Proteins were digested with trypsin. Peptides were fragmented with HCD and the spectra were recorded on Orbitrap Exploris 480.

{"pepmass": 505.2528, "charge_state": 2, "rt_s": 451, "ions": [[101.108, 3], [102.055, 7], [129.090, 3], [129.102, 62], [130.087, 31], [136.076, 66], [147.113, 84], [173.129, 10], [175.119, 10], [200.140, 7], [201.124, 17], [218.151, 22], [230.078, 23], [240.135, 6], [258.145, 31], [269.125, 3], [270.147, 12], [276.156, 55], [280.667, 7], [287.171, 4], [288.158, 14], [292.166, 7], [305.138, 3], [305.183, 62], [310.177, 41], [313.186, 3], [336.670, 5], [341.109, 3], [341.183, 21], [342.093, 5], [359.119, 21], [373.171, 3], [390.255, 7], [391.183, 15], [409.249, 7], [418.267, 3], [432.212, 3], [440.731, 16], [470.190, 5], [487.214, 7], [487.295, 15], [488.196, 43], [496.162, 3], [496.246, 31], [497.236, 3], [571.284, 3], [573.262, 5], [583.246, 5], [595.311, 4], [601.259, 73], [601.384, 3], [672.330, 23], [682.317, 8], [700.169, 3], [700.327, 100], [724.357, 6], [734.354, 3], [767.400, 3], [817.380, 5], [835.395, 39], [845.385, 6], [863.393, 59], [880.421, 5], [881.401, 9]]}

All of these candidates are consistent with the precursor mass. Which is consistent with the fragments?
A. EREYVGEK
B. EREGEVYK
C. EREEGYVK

B

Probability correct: 99%
Fragment assignments: K immonium = 101.108; a1 = 102.055; y1-H2O = 129.102; y1-NH3 = 130.087; Y immonium = 136.076; y1 = 147.113; b2-NH3 = 269.125; y2-H2O = 292.166; y2 = 310.177; y3 = 409.249; y7++ = 440.731; precursor-H2O++ = 496.246; a5 = 573.262; b5-H2O = 583.246; y5 = 595.311; b5 = 601.259; a6 = 672.330; b6-H2O = 682.317; b6 = 700.327; y6 = 724.357; a7 = 835.395; b7-H2O = 845.385; b7 = 863.393